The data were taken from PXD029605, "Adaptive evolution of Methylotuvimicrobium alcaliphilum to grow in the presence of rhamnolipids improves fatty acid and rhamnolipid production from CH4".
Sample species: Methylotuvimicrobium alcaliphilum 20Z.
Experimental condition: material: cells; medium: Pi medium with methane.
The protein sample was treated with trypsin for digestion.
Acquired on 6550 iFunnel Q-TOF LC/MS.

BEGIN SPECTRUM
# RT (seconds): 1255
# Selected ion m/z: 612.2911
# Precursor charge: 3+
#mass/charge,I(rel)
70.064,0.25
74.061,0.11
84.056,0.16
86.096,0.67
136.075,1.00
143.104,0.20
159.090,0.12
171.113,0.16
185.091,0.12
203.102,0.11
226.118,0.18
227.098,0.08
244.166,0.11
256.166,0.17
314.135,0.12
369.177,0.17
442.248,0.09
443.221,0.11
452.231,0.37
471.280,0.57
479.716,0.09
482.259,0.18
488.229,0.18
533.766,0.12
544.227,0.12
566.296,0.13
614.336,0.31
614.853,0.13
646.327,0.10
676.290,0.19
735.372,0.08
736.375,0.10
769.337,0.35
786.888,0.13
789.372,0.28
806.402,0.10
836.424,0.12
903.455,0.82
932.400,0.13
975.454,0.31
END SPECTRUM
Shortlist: {"TTEPDPQYPATNFEPK": 0.90}
Chemical formula: C82H119N19O29
Calculated mass: 1833.8421 Da
Matched intensity: 52%
Cleavages seen: 8 of 15
Source protein: Transmembrane protein (MEALZ_3950, G4T0K2)
Protein positions: 60-75
Species: Methylotuvimicrobium alcaliphilum
Neutral mass: 1833.851 Da
Order not shown by the fragments: E3-D5, P6-Q7, T11-E14
Marked peaks:
70.06,imm. P
74.06,y1^2+
136.08,imm. Y
185.09,b2-H2O
203.10,b2
226.12,internal PQ
244.17,y2
314.14,b3-H2O
443.22,y8-H2O^2+
452.23,y8^2+
533.77,y9^2+
544.23,b5
646.33,y11^2+
735.37,y6
769.34,b7
789.37,y7-NH3
806.40,y7
903.46,y8
932.40,b8